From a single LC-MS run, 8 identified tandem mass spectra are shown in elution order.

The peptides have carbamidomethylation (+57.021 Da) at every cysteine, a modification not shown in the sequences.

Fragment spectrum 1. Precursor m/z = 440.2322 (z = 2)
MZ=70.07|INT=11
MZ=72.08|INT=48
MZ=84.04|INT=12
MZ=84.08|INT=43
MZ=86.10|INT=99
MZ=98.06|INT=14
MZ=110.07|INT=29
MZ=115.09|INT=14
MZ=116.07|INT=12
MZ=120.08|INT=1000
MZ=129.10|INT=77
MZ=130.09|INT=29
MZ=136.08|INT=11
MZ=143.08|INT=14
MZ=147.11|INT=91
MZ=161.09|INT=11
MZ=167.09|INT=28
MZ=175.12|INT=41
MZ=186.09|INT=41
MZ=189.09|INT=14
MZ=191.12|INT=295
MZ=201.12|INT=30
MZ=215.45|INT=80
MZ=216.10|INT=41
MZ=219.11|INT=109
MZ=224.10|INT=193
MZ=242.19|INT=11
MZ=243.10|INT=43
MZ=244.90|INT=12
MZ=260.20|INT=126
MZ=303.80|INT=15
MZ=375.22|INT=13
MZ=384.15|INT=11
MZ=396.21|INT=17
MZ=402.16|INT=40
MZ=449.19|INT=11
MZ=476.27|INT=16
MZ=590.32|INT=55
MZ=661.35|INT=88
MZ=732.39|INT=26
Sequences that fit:
1. FAANTDLK [99%]
Calculated monoisotopic mass: 878.4498 Da | Mass error: +0.1 ppm | Organism: Mus musculus | Neutral mass: 878.450 Da | Residues whose order the peaks leave open: none
Matched peaks: 147.11 (y1), 260.20 (y2), 375.22 (y3), 476.27 (y4), 590.32 (y5), 661.35 (y6), 732.39 (y7), 219.11 (b2), 129.10 (y1-H2O), 130.09 (y1-NH3), 242.19 (y2-H2O), 191.12 (a2), 115.09 (int. AA-CO), 143.08 (int. AA), 186.09 (int. AN), 216.10 (int. NT), 402.16 (int. ANTD), 84.08 (immonium K-NH3), 86.10 (immonium L/I), 120.08 (immonium F)

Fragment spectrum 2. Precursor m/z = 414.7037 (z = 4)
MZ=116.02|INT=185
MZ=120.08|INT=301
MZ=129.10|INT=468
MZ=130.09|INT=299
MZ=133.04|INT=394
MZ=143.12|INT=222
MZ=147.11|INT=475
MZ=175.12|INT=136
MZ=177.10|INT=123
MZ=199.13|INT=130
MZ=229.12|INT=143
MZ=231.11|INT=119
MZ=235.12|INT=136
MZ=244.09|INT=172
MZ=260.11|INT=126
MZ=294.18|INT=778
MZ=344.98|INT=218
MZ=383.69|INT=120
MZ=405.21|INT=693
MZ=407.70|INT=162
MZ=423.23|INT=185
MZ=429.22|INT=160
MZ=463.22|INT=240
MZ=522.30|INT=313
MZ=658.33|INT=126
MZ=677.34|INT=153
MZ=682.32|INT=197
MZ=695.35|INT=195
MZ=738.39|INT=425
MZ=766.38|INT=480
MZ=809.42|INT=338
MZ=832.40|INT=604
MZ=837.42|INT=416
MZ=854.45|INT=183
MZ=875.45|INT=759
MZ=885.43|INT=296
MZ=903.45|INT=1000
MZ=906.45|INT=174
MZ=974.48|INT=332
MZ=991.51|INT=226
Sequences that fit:
1. HPERPGASAACVEFK [99%]
Calculated monoisotopic mass: 1654.7886 Da | Mass error: -1.7 ppm | Organism: Mus musculus | Neutral mass: 1654.786 Da | Residues whose order the peaks leave open: H1-P2, E3-S8
Matched peaks: 147.11 (y1), 294.18 (y2), 423.23 (y3), 522.30 (y4), 682.32 (y5), 235.12 (b2), 832.40 (b8), 903.45 (b9), 974.48 (b10), 129.10 (y1-H2O), 130.09 (y1-NH3), 405.21 (y3-H2O), 407.70 (b8-H2O++), 885.43 (b9-H2O), 875.45 (a9), 229.12 (int. VE), 260.11 (int. CV), 120.08 (immonium F), 133.04 (immonium C(cam))

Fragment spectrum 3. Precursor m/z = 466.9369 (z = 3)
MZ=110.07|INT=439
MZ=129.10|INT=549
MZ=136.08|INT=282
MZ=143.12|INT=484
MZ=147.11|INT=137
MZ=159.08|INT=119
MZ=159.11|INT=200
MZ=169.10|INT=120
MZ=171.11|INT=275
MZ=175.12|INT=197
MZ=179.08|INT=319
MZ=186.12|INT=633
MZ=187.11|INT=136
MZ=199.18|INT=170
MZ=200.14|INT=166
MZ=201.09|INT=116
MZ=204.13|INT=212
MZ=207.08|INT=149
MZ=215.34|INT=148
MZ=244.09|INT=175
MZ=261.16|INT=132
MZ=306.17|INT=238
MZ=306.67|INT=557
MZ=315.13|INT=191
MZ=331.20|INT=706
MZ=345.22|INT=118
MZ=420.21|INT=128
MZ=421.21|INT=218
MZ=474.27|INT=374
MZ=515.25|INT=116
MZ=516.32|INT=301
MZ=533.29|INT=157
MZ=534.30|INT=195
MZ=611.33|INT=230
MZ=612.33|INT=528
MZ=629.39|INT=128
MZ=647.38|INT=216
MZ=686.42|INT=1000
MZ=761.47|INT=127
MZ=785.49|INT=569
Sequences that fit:
1. VSAENIVGIGKPSK [99%]
Calculated monoisotopic mass: 1397.7878 Da | Mass error: +0.7 ppm | Organism: Mus musculus | Neutral mass: 1397.789 Da | Residues whose order the peaks leave open: V1-S2, A3-I6, G10-K11, P12-S13
Matched peaks: 147.11 (y1), 331.20 (y3), 516.32 (y5), 629.39 (y6), 686.42 (y7), 785.49 (y8), 187.11 (b2), 129.10 (y1-H2O), 169.10 (b2-H2O), 159.11 (a2), 315.13 (int. AEN)

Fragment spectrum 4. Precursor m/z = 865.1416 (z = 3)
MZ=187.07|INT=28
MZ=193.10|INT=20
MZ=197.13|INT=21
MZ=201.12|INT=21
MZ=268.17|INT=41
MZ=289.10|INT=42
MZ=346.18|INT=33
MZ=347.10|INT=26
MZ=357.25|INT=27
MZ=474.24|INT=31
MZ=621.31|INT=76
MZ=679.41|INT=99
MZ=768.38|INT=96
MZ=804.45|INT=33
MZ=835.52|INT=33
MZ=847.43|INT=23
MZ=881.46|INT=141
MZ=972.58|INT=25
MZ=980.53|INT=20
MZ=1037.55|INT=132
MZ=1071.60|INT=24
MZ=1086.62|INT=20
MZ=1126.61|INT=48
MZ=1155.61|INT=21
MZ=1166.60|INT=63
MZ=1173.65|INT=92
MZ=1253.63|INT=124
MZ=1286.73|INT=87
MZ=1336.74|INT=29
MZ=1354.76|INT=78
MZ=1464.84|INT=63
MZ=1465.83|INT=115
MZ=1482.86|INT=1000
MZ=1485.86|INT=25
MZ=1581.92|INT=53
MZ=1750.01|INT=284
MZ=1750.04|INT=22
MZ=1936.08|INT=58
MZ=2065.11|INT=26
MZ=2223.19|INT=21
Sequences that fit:
1. GLLSSAEGEPAVPVLSNHRPPQPLK [99%]
Calculated monoisotopic mass: 2592.4024 Da | Mass error: +0.2 ppm | Organism: Mus musculus | Neutral mass: 2592.403 Da | Residues whose order the peaks leave open: G1-L3, S5-A6, G8-E9, P10-A11, P13-V14, P20-Q22, P23-K25
Matched peaks: 357.25 (y3), 679.41 (y6), 835.52 (y7), 972.58 (y8), 1086.62 (y9), 1173.65 (y10), 1286.73 (y11), 1482.86 (y13), 1581.92 (y14), 1750.01 (y16), 1936.08 (y18), 2065.11 (y19), 2223.19 (y21), 1155.61 (y22++), 1464.84 (y13-H2O), 1465.83 (y13-NH3), 197.13 (int. VP), 201.12 (int. LS), 268.17 (int. PAV)
Probably mixed in: GECQSEGVLFFQGNR, 2+, precursor 864.40. Ions: 187.07 (b2), 346.18 (y3), 347.10 (b3), 474.24 (y4), 621.31 (y5), 768.38 (y6), 881.46 (y7), 980.53 (y8), 1037.55 (y9), 1166.60 (y10), 1253.63 (y11)

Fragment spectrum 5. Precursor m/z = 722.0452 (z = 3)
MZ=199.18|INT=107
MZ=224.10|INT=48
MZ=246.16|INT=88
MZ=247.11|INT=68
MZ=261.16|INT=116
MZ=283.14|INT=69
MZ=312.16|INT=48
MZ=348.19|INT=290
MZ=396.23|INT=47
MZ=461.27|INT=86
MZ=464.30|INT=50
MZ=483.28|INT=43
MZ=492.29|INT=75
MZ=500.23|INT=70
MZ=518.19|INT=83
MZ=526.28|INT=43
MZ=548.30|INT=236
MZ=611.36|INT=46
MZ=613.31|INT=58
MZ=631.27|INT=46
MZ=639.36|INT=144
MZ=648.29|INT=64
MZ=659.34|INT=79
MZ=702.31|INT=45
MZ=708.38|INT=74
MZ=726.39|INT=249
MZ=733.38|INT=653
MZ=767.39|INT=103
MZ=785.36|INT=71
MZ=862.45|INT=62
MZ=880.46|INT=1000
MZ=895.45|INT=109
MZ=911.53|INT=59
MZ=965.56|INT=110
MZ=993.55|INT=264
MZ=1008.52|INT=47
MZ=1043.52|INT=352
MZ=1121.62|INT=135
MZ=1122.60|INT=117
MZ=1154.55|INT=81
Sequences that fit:
1. IIGAHFSPGLQYFGQSLSGGK [99%]
Calculated monoisotopic mass: 2163.1113 Da | Mass error: +1.1 ppm | Neutral mass: 2163.114 Da | Residues whose order the peaks leave open: I1-H5, P8-G9, Y12-F13, G14-Q15, G19-K21
Matched peaks: 261.16 (y3), 348.19 (y4), 461.27 (y5), 548.30 (y6), 733.38 (y8), 1043.52 (y10), 492.29 (b5), 639.36 (b6), 726.39 (b7), 880.46 (b9), 993.55 (b10), 1121.62 (b11), 659.34 (y7-NH3), 1154.55 (y11-NH3), 708.38 (b7-H2O), 862.45 (b9-H2O), 199.18 (a2), 464.30 (a5), 965.56 (a10), 396.23 (int. PGLQ)

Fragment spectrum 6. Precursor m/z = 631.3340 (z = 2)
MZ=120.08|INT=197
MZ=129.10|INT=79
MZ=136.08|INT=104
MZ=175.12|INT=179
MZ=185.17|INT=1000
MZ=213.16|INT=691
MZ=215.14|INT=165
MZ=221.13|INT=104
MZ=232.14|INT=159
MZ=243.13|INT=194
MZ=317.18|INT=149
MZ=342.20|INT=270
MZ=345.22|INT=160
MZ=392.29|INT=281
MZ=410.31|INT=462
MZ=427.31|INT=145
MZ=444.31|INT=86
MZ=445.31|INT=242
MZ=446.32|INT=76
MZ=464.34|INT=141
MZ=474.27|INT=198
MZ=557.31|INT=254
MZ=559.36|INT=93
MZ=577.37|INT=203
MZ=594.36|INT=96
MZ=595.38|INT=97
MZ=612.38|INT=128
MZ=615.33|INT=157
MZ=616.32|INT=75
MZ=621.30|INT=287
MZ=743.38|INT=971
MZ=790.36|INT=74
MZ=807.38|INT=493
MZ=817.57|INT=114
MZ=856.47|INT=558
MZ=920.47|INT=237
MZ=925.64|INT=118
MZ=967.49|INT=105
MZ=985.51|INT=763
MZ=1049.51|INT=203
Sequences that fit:
1. VLEIWM(+15.99)ELGR [99%]
Calculated monoisotopic mass: 1260.6536 Da | Mass error: -0.2 ppm | Organism: Mus musculus | Neutral mass: 1260.653 Da | Residues whose order the peaks leave open: V1-L2
Matched peaks: 175.12 (y1), 232.14 (y2), 345.22 (y3), 474.27 (y4), 621.30 (y5), 807.38 (y6), 920.47 (y7), 1049.51 (y8), 213.16 (b2), 342.20 (b3), 557.31 (y5-CH4SO), 743.38 (y6-CH4SO), 790.36 (y6-NH3), 856.47 (y7-CH4SO), 985.51 (y8-CH4SO), 185.17 (a2)

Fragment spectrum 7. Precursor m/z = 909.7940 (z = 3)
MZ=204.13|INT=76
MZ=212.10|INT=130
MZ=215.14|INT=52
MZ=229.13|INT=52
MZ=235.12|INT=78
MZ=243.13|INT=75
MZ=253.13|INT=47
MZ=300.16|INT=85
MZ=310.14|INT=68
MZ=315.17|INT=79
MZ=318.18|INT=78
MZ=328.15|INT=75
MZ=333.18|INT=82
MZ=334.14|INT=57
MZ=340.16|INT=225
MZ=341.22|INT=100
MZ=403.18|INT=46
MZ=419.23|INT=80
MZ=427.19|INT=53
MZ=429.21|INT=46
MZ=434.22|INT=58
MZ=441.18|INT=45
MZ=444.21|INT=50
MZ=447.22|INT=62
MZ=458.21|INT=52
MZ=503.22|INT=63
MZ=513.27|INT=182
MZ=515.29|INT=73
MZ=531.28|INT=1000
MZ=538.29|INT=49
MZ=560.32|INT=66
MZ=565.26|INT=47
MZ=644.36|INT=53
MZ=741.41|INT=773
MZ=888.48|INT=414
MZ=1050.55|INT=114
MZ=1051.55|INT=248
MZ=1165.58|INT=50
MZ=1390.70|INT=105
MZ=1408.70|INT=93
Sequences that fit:
1. LEGFLLGYGSNVSPNQYFPLPTEGK [99%]
Calculated monoisotopic mass: 2726.3592 Da | Mass error: +0.4 ppm | Organism: Mus musculus | Neutral mass: 2726.360 Da | Residues whose order the peaks leave open: L1-E2, L5-S13, P14-Q16, G24-K25
Matched peaks: 204.13 (y2), 333.18 (y3), 434.22 (y4), 531.28 (y5), 644.36 (y6), 741.41 (y7), 888.48 (y8), 1051.55 (y9), 1390.70 (y12), 243.13 (b2), 300.16 (b3), 447.22 (b4), 315.17 (y3-H2O), 513.27 (y5-H2O), 429.21 (b4-H2O), 215.14 (a2), 419.23 (a4), 212.10 (int. PN), 310.14 (int. PTE-H2O), 318.18 (int. GFL), 328.15 (int. PTE), 334.14 (int. EGF), 340.16 (int. PNQ), 427.19 (int. SPNQ), 503.22 (int. PNQY), 538.29 (int. PLPTE)

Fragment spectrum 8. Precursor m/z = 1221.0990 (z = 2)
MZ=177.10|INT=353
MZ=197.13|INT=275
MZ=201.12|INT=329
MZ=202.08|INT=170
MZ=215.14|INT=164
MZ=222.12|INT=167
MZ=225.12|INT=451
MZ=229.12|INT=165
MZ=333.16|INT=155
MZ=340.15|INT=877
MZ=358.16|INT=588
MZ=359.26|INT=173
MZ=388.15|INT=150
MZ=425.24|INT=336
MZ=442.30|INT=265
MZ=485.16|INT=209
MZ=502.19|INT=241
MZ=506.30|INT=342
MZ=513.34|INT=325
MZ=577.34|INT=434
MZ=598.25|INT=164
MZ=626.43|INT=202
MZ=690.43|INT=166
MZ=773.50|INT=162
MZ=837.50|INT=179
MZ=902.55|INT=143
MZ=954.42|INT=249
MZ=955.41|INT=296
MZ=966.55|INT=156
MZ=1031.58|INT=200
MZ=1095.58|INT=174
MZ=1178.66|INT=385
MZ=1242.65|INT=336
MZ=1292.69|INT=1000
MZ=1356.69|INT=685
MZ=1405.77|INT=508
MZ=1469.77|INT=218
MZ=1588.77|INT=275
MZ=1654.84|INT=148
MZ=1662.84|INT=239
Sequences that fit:
1. ELDINSDNAINFEEFLAM(+15.99)VIK [99%]
Calculated monoisotopic mass: 2440.1832 Da | Mass error: +0.1 ppm | Organism: Mus musculus | Neutral mass: 2440.183 Da | Residues whose order the peaks leave open: E1-D3, I4-D7, N8-A9, V19-K21
Matched peaks: 359.26 (y3), 506.30 (y4), 577.34 (y5), 690.43 (y6), 837.50 (y7), 1095.58 (y9), 1242.65 (y10), 1356.69 (y11), 1469.77 (y12), 1654.84 (y14), 358.16 (b3), 442.30 (y4-CH4SO), 513.34 (y5-CH4SO), 626.43 (y6-CH4SO), 773.50 (y7-CH4SO), 1031.58 (y9-CH4SO), 1292.69 (y11-CH4SO), 1405.77 (y12-CH4SO), 225.12 (b2-H2O), 340.15 (b3-H2O), 954.42 (b9-H2O), 955.41 (b9-NH3), 215.14 (a2), 201.12 (int. LD-CO), 202.08 (int. NS), 229.12 (int. LD), 388.15 (int. SDNA)

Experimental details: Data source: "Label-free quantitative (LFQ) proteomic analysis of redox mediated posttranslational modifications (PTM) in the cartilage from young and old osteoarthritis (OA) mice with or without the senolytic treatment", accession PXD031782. This sample is of Mus musculus origin. Cartilage digested with hyaluronidase and collagenase, sequential 1 M NaCl then guanidine HCl extraction, SDS-PAGE and trypsin digestion; label-free LC-MS/MS on Q Exactive HF with open search for oxidative PTMs. Conditions of this sample: strain: C57BL/6; material: knee joint cartilage; health: osteoarthritis (anterior cruciate ligament transection). Digestion of the proteins employed trypsin. Instrument: Q Exactive HF.